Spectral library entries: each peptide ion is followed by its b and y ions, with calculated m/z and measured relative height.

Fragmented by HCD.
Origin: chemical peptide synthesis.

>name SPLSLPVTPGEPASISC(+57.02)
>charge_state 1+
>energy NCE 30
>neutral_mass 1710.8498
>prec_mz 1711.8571
(298.176 26) b3
(385.208 16) b4
(498.292 19) b5
(634.286 65) y6
(917.403 100) y9
(1018.451 19) y10
(1214.572 29) y12
END

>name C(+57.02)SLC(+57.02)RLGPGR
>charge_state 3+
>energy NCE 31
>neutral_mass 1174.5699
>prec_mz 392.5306
(165.100 6) y3++
(175.119 21) y1
(193.611 1) y4++
(232.140 2) y2
(248.070 7) b2
(328.204 12) y6++
(329.193 23) y3
(386.215 26) y4
(408.219 74) y7++
(464.761 79) y8++
(499.299 19) y5
(501.236 2) b9++
(508.277 100) y9++
END

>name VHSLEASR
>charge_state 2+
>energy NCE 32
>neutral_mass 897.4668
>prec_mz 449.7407
(175.119 50) y1
(237.135 69) b2
(400.206 67) y7++
(462.231 13) y4
(575.315 25) y5
(662.347 100) y6
(799.406 26) y7
END

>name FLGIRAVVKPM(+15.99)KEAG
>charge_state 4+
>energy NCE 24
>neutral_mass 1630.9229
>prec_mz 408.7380
(147.076 1) y2
(261.160 4) b2
(276.119 1) y3
(318.181 1) b3
(324.655 4) y6++
(388.702 1) y7++
(401.229 1) y11+++
(404.214 1) y4
(431.265 1) b4
(438.236 1) y8++
(438.924 1) y12+++
(457.931 100) y13+++
(487.771 1) y9++
(495.625 45) y14+++
(495.959 32) b13+++
(519.638 1) b14+++
(523.289 1) y10++
(551.249 1) y5
(648.302 3) y6
(657.882 1) y12++
(686.392 1) y13++
(776.397 1) y7
END

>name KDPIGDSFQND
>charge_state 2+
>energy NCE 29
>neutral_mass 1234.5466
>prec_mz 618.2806
(134.045 14) y1
(244.129 70) b2
(248.088 100) y2
(341.182 8) b3
(357.177 2) b7++
(376.146 21) y3
(430.711 5) b8++
(454.266 91) b4
(494.740 9) b9++
(511.287 11) b5
(523.215 4) y4
(551.762 8) b10++
(610.247 5) y5
(626.314 46) b6
(713.346 65) b7
(782.295 10) y7
(860.415 74) b8
(895.379 2) y8
(988.473 79) b9
(992.432 15) y9
(1102.516 2) b10
END

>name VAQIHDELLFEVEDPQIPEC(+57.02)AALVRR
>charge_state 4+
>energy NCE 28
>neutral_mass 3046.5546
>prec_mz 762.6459
(171.113 1) b2
(175.119 2) y1
(299.171 1) b3
(453.738 4) b8++
(470.594 11) y12+++
(508.937 1) y13+++
(510.280 4) b9++
(536.290 9) y9++
(583.814 5) b10++
(592.832 3) y10++
(648.335 11) b11++
(656.861 2) y11++
(677.011 1) y17+++
(697.869 2) b12++
(705.388 100) y12++
(762.901 39) y13++
(793.384 7) b7
(827.422 31) y14++
(876.957 23) y15++
(879.443 3) y22+++
(906.468 17) b8
(932.460 3) b16++
(941.478 13) y16++
(1015.012 8) y17++
(1019.552 18) b9
(1071.554 2) y18++
(1071.573 2) y9
(1166.620 5) b10
(1295.663 7) b11
END

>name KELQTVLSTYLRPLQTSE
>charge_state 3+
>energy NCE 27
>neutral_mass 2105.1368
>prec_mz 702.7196
(148.060 69) y1
(235.092 89) y2
(258.145 2) b2
(300.671 2) b5++
(336.140 33) y3
(350.205 8) b6++
(371.229 5) b3
(406.747 6) b7++
(450.263 4) b8++
(464.199 7) y4
(472.264 1) y8++
(499.287 4) b4
(500.787 1) b9++
(553.796 2) y9++
(577.283 1) y5
(582.319 7) b10++
(600.335 11) b5
(604.320 1) y10++
(674.336 33) y6
(699.404 33) b6
(716.912 100) b12++
(765.438 2) b13++
(812.488 20) b7
(821.980 40) b14++
(830.437 22) y7
(886.009 98) b15++
(899.520 8) b8
(936.533 64) b16++
(943.521 23) y8
(980.049 30) b17++
(1000.567 10) b9
(1106.584 10) y9
(1163.631 5) b10
(1207.632 3) y10
(1276.715 2) b11
(1294.664 3) y11
(1432.816 1) b12
END

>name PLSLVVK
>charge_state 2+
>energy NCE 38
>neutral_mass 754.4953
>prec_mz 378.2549
(147.113 100) y1
(211.144 42) b2
(246.181 85) y2
(298.176 76) b3
(345.250 24) y3
(411.260 37) b4
(458.334 12) y4
(545.366 34) y5
(658.450 25) y6
END

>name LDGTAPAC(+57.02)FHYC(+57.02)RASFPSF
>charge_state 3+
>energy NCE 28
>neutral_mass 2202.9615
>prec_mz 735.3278
(166.086 6) y1
(229.118 37) b2
(253.118 5) y2
(286.140 9) b3
(350.171 54) y3
(387.187 4) b4
(458.225 3) b5
(497.239 8) y4
(636.285 2) y10++
(709.819 1) y11++
(789.834 9) y12++
(811.410 5) y7
(825.353 5) y13++
(873.879 100) y14++
(909.398 32) y15++
(959.922 5) y16++
(971.440 10) y8
(988.433 31) y17++
(1045.946 20) y18++
(1134.504 14) y9
(1271.563 13) y10
(1418.631 5) y11
(1578.662 3) y12
(1746.752 3) y14
END

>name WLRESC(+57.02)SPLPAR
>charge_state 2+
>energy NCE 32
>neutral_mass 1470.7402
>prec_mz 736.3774
(175.119 100) y1
(300.171 16) b2
(343.209 40) y3
(456.272 21) b3
(553.346 36) y5
(586.796 16) y10++
(640.378 15) y6
(643.338 13) y11++
(672.346 49) b5
(800.408 13) y7
(887.440 39) y8
(919.409 18) b7
(1016.483 54) y9
(1129.546 76) b9
(1297.636 38) b11
END

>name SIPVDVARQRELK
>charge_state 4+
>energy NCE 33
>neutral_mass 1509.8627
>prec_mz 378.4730
(147.113 47) y1
(201.123 17) b2
(260.197 8) y2
(372.216 5) y9+++
(405.239 5) y10+++
(437.589 16) y11+++
(450.772 7) y7++
(500.307 47) y8++
(557.820 76) y9++
(607.354 100) y10++
(673.399 4) y5
END

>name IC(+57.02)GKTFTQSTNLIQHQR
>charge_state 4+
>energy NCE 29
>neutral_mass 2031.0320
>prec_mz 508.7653
(175.119 7) y1
(220.622 3) y3++
(274.122 12) b2
(284.651 3) y4++
(303.178 11) y2
(341.193 6) y5++
(354.181 1) b6++
(397.735 5) y6++
(440.236 23) y3
(454.757 7) y7++
(459.238 1) b4
(468.734 1) b8++
(505.281 11) y8++
(512.250 1) b9++
(548.797 26) y9++
(560.286 2) b5
(562.774 1) b10++
(567.973 2) y14+++
(568.295 61) y4
(586.980 33) y15+++
(612.826 9) y10++
(619.795 15) b11++
(619.981 1) b16+++
(640.323 100) y16+++
(663.350 21) y11++
(676.337 9) b12++
(681.379 27) y5
(707.354 4) b6
(736.884 10) y12++
(787.408 23) y13++
(794.463 9) y6
(808.402 1) b7
(879.966 1) y15++
(908.506 6) y7
(1009.554 3) y8
(1096.586 3) y9
(1224.644 1) y10
(1238.583 3) b11
END

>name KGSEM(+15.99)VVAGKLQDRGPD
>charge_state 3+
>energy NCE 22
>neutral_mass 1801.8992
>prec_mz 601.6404
(134.045 8) y1
(186.124 19) b2
(231.098 15) y2
(288.119 7) y3
(374.189 10) b7++
(400.698 50) y7++
(402.198 8) b4
(444.220 28) y4
(493.257 20) y9++
(502.266 16) b10++
(528.775 12) y10++
(558.808 57) b11++
(578.309 12) y11++
(622.837 15) b12++
(648.302 13) b6
(680.350 47) b13++
(687.306 44) y6
(701.361 11) y13++
(747.371 11) b7
(800.390 44) y7
(809.399 16) y15++
(818.408 13) b8
(837.909 100) y16++
(875.429 14) b9
(1003.524 14) b10
END